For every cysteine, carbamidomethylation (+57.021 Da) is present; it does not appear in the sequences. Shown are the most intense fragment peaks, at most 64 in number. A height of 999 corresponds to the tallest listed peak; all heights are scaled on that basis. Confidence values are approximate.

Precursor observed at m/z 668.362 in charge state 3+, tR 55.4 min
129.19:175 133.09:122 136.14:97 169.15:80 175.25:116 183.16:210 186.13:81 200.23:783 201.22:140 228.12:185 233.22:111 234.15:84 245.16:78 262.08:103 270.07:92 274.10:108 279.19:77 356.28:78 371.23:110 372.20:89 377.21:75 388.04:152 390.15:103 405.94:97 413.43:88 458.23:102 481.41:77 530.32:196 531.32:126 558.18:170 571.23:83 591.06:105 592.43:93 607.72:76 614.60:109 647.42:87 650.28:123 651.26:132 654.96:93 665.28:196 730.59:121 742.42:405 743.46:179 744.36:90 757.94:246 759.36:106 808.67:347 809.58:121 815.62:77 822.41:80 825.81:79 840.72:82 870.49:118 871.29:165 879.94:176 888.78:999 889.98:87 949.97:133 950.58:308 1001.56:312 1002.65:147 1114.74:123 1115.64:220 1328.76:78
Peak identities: y1 = 175.25; y2 = 274.10; y4 = 530.32; y6 = 742.42; y7 = 870.49; y8 = 1001.56; y9 = 1114.74; y10++ = 614.60; y11 = 1328.76; y11++ = 665.28; y12++ = 757.94; y13++ = 808.67; y14++ = 888.78; b2 = 228.12; b3 = 388.04; b4++ = 245.16; b6-NH3 = 759.36; a2 = 200.23; y9++ or b9-H2O++ = 558.18; y6 13C = 743.46; y8 13C = 1002.65
Possible identities:
- NLCTWTILMKPDQKVR [secure]
Mods: only the fixed ones
Formula: C88H147N25O24S2
Observed mass: 2002.064 Da

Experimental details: Species sampled: Sus scrofa domesticus. Enzyme used for proteolysis: trypsin. The peptide ions were fragmented by HCD. The fragment scans are low resolution (about ±0.5 m/z).